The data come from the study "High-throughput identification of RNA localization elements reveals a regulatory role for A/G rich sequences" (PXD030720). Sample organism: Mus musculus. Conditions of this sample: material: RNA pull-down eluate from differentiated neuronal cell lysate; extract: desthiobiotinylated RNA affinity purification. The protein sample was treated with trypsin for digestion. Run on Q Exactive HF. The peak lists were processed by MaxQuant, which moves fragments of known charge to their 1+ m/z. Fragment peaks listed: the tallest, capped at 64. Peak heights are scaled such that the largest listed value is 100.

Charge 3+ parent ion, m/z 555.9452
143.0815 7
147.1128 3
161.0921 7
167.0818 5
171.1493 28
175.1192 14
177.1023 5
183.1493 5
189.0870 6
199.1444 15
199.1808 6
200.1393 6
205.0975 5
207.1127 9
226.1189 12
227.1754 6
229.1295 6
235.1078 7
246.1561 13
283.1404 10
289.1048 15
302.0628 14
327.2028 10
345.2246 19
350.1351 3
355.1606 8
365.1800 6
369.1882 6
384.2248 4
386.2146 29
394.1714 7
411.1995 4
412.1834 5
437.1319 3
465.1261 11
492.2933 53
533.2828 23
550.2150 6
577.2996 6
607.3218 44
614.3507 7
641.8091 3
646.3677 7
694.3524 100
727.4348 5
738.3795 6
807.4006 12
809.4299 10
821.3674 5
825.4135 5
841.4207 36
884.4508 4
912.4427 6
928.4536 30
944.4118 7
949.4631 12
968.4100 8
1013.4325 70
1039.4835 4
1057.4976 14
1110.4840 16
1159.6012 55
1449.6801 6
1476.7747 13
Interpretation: VVQGPQESFSDFVAR
Conf.: confident
PTMs: none | Molecular formula: C74H112N20O24 | Monoisotopic mass: 1664.8158 Da | Precursor mass error: -1.2 ppm | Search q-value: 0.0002 | Source protein: human endogenous retrovirus K endopeptidase (gag, Q61213) | Observed mass: 1664.814 Da
Fragment ions: y1 = 175.1192, y2 = 246.1561, y3 = 345.2246, y4 = 492.2933, y5 = 607.3218, y6 = 694.3524, y7 = 841.4207, y8 = 928.4536, y9 = 1057.4976, y11(2+) = 641.8091, b2 = 199.1444, b3 = 327.2028, b4 = 384.2248, b7 = 738.3795, b8 = 825.4135, y2-NH3 = 229.1295, y9-H2O = 1039.4835, y13-H2O = 1449.6801, b8-H2O = 807.4006, a2 = 171.1493, internal SF-CO = 207.1127, internal PQ = 226.1189, internal SF = 235.1078, internal QGP = 283.1404, internal FSD = 350.1351, internal PQE = 355.1606, internal QGPQ = 411.1995, internal GPQE = 412.1834